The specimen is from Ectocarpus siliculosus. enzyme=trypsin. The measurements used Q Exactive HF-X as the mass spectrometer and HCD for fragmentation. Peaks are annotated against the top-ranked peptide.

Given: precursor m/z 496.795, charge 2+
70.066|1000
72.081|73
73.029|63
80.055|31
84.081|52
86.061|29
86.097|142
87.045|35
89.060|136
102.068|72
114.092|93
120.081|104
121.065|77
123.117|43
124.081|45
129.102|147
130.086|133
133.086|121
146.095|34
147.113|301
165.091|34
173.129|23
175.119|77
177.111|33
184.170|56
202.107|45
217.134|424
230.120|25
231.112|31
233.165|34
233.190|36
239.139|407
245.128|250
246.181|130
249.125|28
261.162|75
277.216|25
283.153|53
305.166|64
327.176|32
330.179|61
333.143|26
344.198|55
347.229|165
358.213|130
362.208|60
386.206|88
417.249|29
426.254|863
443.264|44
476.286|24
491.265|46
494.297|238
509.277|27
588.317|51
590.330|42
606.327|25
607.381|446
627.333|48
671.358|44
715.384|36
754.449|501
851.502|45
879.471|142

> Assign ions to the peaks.
70.066 imm(P), 72.081 imm(V), 84.081 imm(K-NH3), 86.097 imm(L/I), 114.092 a1, 120.081 imm(F), 129.102 y1-H2O, 130.086 y1-NH3, 147.113 y1, 217.134 int(PF-CO), 231.112 int(FT-H2O), 239.139 b2, 245.128 int(PF), 246.181 y2, 249.125 int(FT), 344.198 int(LFT-H2O), 347.229 y3, 358.213 a3, 362.208 int(LFT), 386.206 b3, 417.249 y7-H2O(2+), 426.254 y7(2+), 476.286 y4-H2O, 494.297 y4, 509.277 int(FLFT), 606.327 int(PFLFT), 607.381 y5, 754.449 y6, 851.502 y7

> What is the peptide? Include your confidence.
1) [Formyl]-IPFLFTVK - 0.85
2) another sequence or form - 0.15

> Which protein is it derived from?
Manganese stabilising protein (PsbO, D8LG03), residues 192 to 199.

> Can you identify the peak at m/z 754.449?
Peak m/z 754.449 -> y6: the last 6 residues (FLFTVK), charge 1+.

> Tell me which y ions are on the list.
y1, y2, y3, y4, y5, y6 and y7.

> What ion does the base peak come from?
It is imm(P) at m/z 70.066: the immonium ion of proline.